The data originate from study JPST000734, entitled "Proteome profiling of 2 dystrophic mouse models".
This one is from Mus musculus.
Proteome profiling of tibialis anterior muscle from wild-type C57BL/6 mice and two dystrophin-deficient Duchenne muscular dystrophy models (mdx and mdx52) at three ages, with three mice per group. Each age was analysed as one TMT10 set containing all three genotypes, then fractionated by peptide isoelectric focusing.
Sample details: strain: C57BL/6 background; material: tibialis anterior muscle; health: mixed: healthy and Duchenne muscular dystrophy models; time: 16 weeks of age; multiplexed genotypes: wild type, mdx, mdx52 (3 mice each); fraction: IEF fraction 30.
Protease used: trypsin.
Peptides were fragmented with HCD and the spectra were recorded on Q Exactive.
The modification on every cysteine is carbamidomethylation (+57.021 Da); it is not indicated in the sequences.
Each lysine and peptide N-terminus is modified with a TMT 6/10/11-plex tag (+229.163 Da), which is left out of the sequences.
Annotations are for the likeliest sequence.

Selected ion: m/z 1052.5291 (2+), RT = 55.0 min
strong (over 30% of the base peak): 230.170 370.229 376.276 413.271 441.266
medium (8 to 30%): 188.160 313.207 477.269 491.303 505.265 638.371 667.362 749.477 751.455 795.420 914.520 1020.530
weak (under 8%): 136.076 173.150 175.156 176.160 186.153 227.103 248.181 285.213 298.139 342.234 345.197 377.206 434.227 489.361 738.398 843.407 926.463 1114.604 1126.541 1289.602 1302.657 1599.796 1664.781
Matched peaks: Y immonium 136.076 | cleaved tag 230.170 | int. APE 298.139 | b2-CH4SO 370.229 | y1 376.276 | b1 377.206 | b2 434.227 | b3-CH4SO 441.266 | a3 477.269 | y2 491.303 | b3 505.265 | y3 638.371 | b5-CH4SO 667.362 | b6-CH4SO 738.398 | y4 751.455 | b7-CH4SO 795.420 | y5 914.520 | b8-CH4SO 926.463 | precursor-CH4SO++ 1020.530 | y7 1114.604 | b10-CH4SO 1126.541 | b11-CH4SO 1289.602 | y9 1302.657 | y12 1599.796 | b14-CH4SO 1664.781
Peptide candidates:
#1 M[Oxidation]GAPEAGMAEYLFDK (near certain)
Modifications: oxidation on M1
Chemical formula: C88[13C]8H148N18[15N]2O28S2
Calculated mass: 2103.0422 Da
Mass error: +0.7 ppm
Cleavages seen: 10 of 14
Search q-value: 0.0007
Taxon: Mus musculus
Order not fixed by the main ion series: P4-A6, G7-M8, A9-E10